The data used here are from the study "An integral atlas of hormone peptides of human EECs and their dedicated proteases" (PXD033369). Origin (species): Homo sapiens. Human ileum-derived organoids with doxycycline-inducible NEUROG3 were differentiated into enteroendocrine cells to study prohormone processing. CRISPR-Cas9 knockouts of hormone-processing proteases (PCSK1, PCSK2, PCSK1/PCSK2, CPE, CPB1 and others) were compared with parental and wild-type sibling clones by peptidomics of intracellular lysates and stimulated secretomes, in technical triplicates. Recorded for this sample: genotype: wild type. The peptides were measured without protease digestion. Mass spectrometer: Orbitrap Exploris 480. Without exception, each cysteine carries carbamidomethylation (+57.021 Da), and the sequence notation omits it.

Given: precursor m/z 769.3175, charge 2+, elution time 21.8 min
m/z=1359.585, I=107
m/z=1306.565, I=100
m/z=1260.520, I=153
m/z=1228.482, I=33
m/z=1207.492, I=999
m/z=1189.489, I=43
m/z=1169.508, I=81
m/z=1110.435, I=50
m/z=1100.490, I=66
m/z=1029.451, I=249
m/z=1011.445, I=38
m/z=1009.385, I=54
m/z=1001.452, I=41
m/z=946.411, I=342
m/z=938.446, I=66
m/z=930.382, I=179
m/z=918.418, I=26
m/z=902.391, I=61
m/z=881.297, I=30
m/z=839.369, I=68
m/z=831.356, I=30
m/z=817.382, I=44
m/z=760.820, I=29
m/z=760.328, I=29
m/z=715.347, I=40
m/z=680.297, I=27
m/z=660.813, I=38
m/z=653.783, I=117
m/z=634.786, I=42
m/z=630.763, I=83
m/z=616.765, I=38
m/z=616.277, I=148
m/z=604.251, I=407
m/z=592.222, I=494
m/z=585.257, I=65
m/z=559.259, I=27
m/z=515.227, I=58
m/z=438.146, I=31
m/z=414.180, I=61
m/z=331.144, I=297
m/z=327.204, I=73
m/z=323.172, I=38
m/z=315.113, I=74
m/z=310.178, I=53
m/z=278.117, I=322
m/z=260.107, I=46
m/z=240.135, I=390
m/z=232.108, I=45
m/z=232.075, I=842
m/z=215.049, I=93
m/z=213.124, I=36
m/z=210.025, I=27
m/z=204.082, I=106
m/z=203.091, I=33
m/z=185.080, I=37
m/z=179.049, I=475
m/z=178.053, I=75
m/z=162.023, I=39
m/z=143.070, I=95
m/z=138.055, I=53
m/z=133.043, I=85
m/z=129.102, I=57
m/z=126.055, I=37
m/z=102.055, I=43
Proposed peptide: ACVPTKCEPGCVC
Probability: 99%
Modifications: only the fixed ones | Molecular formula: C60H100N18O21S4 | Monoisotopic mass: 1536.6193 Da | Cleavages seen: 9 of 12 | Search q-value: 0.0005 | Protein match: Mucin-6 (MUC6, Q6W4X9) | Residues: 797-809 | Organism: Homo sapiens | Measured neutral mass: 1536.620 Da | Order taken from the database: A1-C2, C7-E8, P9-G10
Peak labels:
102.055 E immonium
133.043 C(cam) immonium
179.049 y_1
204.082 a_2
232.075 b_2
260.107 y_2-H2O
278.117 y_2
315.113 int. PGC
327.204 int. PTK
331.144 b_3
414.180 int. PGCV
438.146 y_3
515.227 int. KCEP
592.222 y_5
604.251 y_10^2
616.277 int. PTKCE
630.763 b_11^2
653.783 y_11^2
680.297 b_12^2
881.297 y_7
918.418 a_8
946.411 b_8
1009.385 y_8
1100.490 b_10
1110.435 y_9
1189.489 y_10-H2O
1207.492 y_10
1260.520 b_11
1306.565 y_11
1359.585 b_12